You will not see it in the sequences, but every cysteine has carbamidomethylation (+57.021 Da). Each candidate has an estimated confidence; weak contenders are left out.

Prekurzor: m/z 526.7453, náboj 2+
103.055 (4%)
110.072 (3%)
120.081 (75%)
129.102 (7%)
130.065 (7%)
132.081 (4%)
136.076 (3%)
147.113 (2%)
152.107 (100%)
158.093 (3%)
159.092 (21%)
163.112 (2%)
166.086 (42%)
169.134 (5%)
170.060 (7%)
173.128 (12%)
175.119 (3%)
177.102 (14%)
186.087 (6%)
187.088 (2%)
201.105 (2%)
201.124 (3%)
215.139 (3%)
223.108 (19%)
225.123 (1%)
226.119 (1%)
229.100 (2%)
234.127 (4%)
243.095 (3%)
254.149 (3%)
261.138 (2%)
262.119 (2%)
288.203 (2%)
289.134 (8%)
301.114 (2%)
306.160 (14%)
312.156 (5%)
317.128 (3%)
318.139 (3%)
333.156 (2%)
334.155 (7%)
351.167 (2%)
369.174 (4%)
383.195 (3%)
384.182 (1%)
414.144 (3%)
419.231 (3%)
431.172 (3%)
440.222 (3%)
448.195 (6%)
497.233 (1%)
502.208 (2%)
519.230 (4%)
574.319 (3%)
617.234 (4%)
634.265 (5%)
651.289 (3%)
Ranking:
- WFNADK[+68.0262]GF [very likely]
Molecular formula: C52H65N11O13
Backbone bonds with an ion: 6 of 7
Cleavage: one end was not made by the enzyme
Stretches of unproven order: W1-F2
Assigned peaks: y1 +F at 166.086, y2 +G at 223.108, y3 +K[+68.0262] at 419.231, b2 +WF at 334.155, b3 +N at 448.195, b4 +A at 519.230, b5 +D at 634.265, y6-H2O 2+ at 351.167, b3-NH3 at 431.172, b4-NH3 at 502.208, b5-NH3 at 617.234, a2 at 306.160, int(NA-CO) at 158.093, int(NA) at 186.087, int(K[+68.0262]G) at 254.149, int(FN) at 262.119, int(NAD) at 301.114, int(DK[+68.0262]) at 312.156, int(FNA) at 333.156, int(DK[+68.0262]G) at 369.174, int(ADK[+68.0262]) at 383.195, int(NADK[+68.0262]) at 497.233, Imm-F at 120.081, Imm-W at 159.092

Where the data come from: In terms of species, the sample is from Escherichia coli. The study asks whether lysine crotonylation occurs in Escherichia coli and how the crotonyltransferase YjgM affects polymyxin resistance through crotonylation of PmrA. Crotonylated peptides were enriched from whole-cell protein digests and analysed by LC-MS/MS. Only one wild-type run is deposited here. Whole-cell protein digested with trypsin; crotonyl-lysine peptides enriched with anti-crotonyl resin; nanoLC on a 15 cm C18 column with a 40 min gradient; NSI Q Exactive Plus MS/MS. The sample: material: whole-cell protein; genotype: wild type; extract: crotonyl-lysine peptide enrichment. Protein digestion was performed with trypsin. Fragmentation: HCD.